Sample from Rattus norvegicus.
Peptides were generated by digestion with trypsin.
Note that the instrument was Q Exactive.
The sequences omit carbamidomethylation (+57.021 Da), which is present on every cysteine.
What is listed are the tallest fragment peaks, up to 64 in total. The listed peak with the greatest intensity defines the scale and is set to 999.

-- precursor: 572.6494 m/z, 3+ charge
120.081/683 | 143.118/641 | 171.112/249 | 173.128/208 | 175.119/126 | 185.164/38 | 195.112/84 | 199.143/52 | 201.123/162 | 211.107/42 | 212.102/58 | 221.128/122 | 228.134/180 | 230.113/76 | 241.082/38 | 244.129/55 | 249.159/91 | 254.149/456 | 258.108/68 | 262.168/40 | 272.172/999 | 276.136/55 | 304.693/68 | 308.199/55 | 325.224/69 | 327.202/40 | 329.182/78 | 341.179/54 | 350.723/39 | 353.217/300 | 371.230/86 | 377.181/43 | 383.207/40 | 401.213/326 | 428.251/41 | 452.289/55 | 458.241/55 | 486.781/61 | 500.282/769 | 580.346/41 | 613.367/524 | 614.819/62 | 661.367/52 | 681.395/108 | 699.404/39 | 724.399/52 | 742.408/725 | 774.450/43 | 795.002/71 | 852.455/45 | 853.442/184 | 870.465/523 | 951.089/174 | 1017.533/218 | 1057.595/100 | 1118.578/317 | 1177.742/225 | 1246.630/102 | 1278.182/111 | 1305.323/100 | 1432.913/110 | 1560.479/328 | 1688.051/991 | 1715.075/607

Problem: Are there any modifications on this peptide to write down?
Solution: No, there is none to report.

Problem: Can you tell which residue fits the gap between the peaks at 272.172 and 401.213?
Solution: The interval measures 129.041 and matches glutamate (E), residue mass 129.043.

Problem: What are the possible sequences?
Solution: GLTVVQTFQELVEPR (confident, 99%)

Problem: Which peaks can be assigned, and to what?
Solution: {"272.172": "y2", "500.282": "y4", "742.408": "y6", "120.081": "F immonium", "143.118": "a2", "613.367": "y5", "870.465": "y7", "254.149": "b3-H2O", "401.213": "y3", "1118.578": "y9", "353.217": "b4-H2O", "171.112": "b2", "1017.533": "y8", "173.128": "int TV-CO", "853.442": "y7-NH3", "228.134": "int VQ", "201.123": "int TV", "175.119": "y1", "681.395": "b7-H2O", "1246.630": "y10", "371.230": "b4", "329.182": "int VQT", "230.113": "int QT", "258.108": "int QE", "614.819": "y10-H2O 2+", "212.102": "int QT-H2O", "452.289": "b5-H2O", "276.136": "int FQ", "199.143": "int VV", "724.399": "y6-H2O", "852.455": "y7-H2O", "377.181": "int QTF", "580.346": "b6-H2O", "428.251": "int TVVQ", "383.207": "y3-H2O", "327.202": "int VVQ", "699.404": "b7"}